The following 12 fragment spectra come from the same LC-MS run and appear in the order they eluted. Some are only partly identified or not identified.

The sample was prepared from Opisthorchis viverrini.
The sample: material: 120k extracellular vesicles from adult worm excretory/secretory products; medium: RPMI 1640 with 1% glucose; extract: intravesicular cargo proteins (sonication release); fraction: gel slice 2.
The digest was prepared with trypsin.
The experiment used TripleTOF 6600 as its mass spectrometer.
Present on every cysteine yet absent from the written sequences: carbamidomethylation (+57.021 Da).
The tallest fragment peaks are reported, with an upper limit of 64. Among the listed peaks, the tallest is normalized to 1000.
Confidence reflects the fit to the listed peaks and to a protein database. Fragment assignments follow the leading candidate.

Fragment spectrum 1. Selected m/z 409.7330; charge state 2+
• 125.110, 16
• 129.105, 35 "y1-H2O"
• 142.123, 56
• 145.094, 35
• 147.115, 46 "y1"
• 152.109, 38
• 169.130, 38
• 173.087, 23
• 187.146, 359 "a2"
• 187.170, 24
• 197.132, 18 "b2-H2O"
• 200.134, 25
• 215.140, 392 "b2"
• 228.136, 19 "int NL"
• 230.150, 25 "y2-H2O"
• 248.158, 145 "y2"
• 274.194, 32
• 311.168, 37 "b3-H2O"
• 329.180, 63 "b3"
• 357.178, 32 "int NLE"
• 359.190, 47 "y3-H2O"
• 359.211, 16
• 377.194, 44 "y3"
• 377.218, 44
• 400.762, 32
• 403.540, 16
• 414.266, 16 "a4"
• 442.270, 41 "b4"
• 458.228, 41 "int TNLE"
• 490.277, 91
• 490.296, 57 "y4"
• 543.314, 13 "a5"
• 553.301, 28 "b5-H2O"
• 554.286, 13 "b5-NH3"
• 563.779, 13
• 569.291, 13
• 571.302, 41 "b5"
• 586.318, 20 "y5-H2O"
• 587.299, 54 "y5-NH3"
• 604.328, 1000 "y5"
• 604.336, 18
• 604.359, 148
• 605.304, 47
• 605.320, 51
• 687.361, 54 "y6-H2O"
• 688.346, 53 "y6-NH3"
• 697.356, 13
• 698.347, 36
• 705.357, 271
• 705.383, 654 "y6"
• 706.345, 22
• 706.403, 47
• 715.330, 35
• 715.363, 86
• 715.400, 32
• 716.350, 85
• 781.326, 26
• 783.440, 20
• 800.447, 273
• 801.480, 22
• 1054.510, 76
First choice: LTNLETK
Reliability: 0.99
PTMs: none
Precursor neutral mass: 817.451 Da

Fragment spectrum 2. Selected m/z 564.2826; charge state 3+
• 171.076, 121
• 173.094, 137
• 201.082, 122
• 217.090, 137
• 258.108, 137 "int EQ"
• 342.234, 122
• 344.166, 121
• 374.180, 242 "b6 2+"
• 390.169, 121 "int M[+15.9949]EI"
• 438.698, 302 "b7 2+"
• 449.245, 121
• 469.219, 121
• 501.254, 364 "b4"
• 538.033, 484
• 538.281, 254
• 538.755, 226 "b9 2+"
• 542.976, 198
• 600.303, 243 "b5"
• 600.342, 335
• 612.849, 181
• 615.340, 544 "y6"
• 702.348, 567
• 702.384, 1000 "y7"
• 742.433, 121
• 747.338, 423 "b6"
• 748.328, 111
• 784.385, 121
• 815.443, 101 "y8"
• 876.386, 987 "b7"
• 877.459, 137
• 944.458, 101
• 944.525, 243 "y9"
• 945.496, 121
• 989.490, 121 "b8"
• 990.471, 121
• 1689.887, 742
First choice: RSEQVM[+15.9949]EISGPTNVK
Reliability: 0.90
PTMs: oxidation on M6
Precursor neutral mass: 1689.826 Da

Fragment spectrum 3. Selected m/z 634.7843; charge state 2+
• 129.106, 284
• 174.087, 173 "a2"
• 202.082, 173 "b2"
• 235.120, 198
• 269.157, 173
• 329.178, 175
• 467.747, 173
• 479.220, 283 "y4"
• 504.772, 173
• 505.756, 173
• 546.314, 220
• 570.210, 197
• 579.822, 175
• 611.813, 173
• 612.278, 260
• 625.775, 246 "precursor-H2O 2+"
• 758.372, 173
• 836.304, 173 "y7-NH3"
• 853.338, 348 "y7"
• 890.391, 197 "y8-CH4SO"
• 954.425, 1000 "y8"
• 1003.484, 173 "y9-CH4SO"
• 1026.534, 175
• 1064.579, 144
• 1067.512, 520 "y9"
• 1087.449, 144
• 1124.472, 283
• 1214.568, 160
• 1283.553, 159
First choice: NSLTDQMNAM[+15.9949]K
Reliability: 0.70
Also possible: NSLTDQM[+15.9949]NAMK - 0.15
These differ only in where the modification sits.
Precursor neutral mass: 1267.554 Da

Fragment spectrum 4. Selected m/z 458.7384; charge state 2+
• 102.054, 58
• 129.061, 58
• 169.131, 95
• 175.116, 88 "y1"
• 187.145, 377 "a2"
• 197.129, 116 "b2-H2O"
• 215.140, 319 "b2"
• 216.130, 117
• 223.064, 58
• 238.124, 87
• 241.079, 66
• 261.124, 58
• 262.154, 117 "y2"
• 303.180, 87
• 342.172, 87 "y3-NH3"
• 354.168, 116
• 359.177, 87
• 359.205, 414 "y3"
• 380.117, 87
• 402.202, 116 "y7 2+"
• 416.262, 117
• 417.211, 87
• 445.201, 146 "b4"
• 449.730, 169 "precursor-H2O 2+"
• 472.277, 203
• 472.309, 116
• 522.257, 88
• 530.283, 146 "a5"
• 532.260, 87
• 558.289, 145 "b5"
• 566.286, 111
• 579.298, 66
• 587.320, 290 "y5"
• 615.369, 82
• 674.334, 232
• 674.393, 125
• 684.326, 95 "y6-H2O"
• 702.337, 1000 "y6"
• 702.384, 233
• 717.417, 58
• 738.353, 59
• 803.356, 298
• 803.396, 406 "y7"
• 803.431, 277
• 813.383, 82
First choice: LTDDLPSR
Reliability: 0.99
PTMs: none
Precursor neutral mass: 915.462 Da

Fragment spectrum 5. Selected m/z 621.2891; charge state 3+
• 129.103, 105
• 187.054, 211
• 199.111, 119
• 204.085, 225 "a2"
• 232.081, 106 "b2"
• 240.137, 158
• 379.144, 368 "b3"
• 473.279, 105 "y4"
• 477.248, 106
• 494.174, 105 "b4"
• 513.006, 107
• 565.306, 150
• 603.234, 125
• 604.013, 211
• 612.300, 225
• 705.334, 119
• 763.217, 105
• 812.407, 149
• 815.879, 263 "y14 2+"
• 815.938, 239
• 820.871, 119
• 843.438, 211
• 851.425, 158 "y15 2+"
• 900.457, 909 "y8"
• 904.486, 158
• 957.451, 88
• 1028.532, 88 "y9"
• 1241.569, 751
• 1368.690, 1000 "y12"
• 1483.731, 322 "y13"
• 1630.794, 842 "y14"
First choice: CAFDPNEKPSNEGQLR
Reliability: 0.90
PTMs: only the fixed ones
Precursor neutral mass: 1860.845 Da

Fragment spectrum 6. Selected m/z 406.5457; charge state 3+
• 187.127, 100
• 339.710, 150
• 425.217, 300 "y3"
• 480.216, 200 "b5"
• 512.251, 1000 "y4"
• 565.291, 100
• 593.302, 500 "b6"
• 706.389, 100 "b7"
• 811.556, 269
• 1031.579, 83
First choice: LGHGDILSSYR
Reliability: 0.90
PTMs: none
Precursor neutral mass: 1216.615 Da

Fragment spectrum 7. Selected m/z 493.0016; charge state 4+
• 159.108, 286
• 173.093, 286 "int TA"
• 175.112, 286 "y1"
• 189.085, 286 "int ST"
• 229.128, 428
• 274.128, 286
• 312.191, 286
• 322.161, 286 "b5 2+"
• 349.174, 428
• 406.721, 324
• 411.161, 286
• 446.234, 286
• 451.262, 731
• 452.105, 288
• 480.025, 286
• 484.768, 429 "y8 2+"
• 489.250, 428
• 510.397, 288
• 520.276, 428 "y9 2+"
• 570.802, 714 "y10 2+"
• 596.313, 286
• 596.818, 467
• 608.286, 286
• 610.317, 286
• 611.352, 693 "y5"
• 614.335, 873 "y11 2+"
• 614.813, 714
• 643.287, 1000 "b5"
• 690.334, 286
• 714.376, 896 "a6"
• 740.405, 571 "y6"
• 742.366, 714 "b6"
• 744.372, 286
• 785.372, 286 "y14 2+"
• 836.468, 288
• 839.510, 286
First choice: WRGENVSTAEVESVLHR
Reliability: 0.99
PTMs: none
Precursor neutral mass: 1967.977 Da

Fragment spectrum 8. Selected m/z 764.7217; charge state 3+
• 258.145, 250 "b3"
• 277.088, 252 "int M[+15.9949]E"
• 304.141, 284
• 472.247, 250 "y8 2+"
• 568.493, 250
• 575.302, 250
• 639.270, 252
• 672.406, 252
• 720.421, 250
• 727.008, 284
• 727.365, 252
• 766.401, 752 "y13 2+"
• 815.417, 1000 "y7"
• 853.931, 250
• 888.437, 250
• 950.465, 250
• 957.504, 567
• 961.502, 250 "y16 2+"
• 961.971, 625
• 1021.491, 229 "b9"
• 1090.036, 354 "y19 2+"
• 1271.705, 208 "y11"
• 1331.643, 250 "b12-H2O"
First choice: LSGIM[+15.9949]ENPYTNIKPAELTER
Reliability: 0.90
PTMs: oxidation on M5
Precursor neutral mass: 2291.143 Da

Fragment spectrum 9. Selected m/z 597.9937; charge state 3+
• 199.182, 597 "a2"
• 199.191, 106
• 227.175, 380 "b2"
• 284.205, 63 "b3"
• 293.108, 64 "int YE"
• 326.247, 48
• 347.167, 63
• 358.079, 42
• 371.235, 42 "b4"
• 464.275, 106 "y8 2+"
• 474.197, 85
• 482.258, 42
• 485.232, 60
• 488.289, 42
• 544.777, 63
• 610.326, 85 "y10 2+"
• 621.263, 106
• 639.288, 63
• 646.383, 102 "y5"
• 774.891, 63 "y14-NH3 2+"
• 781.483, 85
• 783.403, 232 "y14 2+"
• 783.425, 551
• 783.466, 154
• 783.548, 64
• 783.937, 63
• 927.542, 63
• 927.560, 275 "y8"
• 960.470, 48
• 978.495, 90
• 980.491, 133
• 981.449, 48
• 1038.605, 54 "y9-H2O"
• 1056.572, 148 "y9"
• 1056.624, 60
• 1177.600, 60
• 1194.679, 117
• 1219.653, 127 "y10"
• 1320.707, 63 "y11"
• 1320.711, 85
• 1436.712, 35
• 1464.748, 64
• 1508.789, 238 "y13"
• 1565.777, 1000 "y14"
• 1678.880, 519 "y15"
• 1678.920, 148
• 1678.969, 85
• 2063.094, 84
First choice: ILGSTTYEPAIKELEK
Reliability: 0.99
PTMs: none
Precursor neutral mass: 1790.959 Da

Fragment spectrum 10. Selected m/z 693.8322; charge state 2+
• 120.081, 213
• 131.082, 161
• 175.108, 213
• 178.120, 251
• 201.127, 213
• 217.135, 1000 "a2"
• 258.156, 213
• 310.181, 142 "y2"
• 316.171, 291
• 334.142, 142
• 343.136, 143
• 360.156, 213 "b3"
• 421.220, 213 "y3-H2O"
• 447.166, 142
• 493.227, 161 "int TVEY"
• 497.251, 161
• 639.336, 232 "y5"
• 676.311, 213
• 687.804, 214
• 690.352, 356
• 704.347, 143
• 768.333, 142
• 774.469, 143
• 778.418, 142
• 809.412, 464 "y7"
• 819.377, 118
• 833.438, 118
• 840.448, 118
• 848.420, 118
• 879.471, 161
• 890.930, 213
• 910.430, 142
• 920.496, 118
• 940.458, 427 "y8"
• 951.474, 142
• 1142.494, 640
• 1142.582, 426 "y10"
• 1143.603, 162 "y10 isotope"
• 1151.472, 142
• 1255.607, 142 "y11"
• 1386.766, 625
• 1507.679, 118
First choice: MIDSMGITVEYK
Reliability: 0.99
PTMs: none
Precursor neutral mass: 1385.650 Da

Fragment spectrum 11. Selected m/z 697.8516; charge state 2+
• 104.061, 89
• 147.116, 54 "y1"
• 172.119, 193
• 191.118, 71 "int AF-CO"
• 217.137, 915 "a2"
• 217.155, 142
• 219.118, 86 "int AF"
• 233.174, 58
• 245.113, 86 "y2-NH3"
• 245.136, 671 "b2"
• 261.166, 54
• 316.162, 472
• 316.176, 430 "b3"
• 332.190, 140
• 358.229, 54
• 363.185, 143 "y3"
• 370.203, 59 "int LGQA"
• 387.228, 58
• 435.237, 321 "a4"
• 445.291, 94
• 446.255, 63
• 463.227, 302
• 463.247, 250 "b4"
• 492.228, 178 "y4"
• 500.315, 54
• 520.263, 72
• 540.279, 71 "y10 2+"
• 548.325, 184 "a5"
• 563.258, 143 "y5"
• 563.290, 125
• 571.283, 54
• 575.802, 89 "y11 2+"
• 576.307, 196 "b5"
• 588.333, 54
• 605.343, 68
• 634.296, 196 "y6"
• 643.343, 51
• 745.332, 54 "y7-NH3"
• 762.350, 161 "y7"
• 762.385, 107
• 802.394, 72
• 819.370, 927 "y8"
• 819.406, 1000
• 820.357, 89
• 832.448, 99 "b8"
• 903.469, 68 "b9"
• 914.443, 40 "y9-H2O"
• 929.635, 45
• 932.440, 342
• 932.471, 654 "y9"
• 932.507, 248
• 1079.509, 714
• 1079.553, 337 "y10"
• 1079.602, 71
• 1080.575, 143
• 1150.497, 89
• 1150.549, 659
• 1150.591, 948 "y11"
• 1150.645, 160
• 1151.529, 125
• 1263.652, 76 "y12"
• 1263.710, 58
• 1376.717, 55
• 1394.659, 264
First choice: MIAFLGQAAETDK
Reliability: 0.99
PTMs: none
Precursor neutral mass: 1393.689 Da

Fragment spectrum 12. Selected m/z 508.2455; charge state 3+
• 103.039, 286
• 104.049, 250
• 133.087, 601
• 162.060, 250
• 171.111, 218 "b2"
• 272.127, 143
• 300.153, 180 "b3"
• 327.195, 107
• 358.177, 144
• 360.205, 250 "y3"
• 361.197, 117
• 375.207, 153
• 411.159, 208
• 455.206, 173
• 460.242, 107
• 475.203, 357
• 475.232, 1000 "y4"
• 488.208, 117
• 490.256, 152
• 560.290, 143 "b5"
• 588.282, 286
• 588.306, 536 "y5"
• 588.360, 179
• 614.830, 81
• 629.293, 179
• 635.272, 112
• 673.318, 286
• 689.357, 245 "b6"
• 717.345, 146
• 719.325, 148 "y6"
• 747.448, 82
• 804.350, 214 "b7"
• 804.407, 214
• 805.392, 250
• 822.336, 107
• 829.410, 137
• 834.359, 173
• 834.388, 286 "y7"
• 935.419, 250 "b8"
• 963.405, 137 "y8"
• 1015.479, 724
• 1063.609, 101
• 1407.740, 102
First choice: VAEFLEDMIDGQR
Reliability: 0.99
PTMs: none
Precursor neutral mass: 1521.715 Da